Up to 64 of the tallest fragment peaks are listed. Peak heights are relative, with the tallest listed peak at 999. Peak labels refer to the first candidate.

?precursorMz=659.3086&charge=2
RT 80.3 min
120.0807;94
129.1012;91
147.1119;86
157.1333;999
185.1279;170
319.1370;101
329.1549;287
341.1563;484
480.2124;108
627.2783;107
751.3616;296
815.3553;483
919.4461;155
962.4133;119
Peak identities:
147.1119: y1
480.2124: y4
627.2783: y5
815.3553: y7
962.4133: y8
185.1279: b2
129.1012: y1-H2O
751.3616: y7-CH4SO
157.1333: a2
319.1370: NGF internal
120.0807: immonium F
Potential peptides:
1. ALNGFSTFM[Oxidation]ADK, 99%
Chemical formula: C58H88N14O19S
Calculated monoisotopic mass: 1316.6071 Da
Mass error: -3.4 ppm
Explained intensity: 74%
Protein's organism: Chlamydomonas reinhardtii
Precursor neutral mass: 1316.603 Da

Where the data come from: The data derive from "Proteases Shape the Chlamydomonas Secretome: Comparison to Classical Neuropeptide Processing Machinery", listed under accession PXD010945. Sample from Chlamydomonas reinhardtii. Proteolytic enzyme: trypsin. MS instrument: Orbitrap Fusion.